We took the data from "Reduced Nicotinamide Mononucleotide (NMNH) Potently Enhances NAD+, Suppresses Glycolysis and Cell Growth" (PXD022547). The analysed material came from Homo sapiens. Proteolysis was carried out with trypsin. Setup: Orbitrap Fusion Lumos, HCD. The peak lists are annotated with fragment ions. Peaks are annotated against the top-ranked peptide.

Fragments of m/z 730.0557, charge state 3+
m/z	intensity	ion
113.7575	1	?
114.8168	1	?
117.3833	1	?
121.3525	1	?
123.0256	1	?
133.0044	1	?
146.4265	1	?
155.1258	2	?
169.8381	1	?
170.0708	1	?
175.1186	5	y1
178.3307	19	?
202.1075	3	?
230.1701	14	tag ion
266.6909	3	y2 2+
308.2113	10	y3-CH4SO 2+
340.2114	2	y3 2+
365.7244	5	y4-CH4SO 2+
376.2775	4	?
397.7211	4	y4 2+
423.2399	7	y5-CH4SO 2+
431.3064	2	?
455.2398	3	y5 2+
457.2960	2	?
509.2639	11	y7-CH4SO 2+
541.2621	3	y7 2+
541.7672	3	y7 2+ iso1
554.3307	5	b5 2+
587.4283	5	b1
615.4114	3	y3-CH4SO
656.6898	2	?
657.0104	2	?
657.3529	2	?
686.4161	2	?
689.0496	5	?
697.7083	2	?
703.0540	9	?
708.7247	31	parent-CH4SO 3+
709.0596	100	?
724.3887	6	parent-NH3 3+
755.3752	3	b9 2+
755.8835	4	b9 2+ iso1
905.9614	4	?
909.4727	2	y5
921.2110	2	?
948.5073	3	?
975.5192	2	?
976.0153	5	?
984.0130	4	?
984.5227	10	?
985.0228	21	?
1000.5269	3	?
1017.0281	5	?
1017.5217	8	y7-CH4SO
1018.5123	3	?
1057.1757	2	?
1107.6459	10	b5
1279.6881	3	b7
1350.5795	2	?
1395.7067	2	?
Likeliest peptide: [TMT6plex]-K[TMT6plex]IYEDGDDDM[Oxidation]K[TMT6plex]R (90%)
PTMs: a TMT 6/10/11-plex tag on the N-terminus, a TMT 6/10/11-plex tag on K1, oxidation on M10 and a TMT 6/10/11-plex tag on K11 | Elemental formula: C85[13C]12H157N20[15N]3O31S | Precursor error: +0.1 ppm | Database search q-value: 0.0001 | Source protein: Calcyclin-binding protein (CACYBP, Q9HB71) | Residues: 197-208 | Order not shown by the fragments: I2-D5, G6-D7